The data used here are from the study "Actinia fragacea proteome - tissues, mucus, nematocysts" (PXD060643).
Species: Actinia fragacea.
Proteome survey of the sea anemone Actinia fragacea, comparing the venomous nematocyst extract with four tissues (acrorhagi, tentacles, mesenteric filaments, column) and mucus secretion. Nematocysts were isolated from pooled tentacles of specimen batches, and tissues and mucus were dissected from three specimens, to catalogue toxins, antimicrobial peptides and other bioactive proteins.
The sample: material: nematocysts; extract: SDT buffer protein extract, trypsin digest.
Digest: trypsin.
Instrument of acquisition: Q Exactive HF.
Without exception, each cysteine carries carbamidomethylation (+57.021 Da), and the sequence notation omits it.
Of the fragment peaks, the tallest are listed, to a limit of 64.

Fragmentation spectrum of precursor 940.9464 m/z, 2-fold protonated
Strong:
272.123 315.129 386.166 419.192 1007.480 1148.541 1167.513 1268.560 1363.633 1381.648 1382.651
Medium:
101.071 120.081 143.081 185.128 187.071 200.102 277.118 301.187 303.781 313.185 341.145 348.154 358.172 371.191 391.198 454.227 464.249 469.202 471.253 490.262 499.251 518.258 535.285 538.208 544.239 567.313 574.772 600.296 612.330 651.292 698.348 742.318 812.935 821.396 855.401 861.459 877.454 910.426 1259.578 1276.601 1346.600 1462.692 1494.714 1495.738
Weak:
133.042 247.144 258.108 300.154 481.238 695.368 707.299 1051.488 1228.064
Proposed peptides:
1. AAEFVSQPTEGLICCAK: 99%
Mods: only the fixed ones; Mass error: -1.4 ppm; Explained intensity: 37%; Bonds covered: 10 of 16; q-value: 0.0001; Measured neutral mass: 1879.878 Da
Assigned peaks:
m/z 1148.541: y10+
m/z 1363.633: y12+
m/z 272.123: b3+
m/z 419.192: b4+
m/z 538.208: y4+
m/z 1462.692: y13+
m/z 143.081: b2+
m/z 101.071: Q immonium
m/z 821.396: y7+
m/z 518.258: b5+
m/z 651.292: y5+
m/z 574.772: y10++
m/z 391.198: a4+
m/z 1259.578: y11-NH3+
m/z 348.154: internal AEF
m/z 490.262: a5+
m/z 1346.600: y12-NH3+
m/z 1276.601: y11+
m/z 120.081: F immonium
m/z 1051.488: y9+
m/z 300.154: internal EGL
m/z 133.042: C(cam) immonium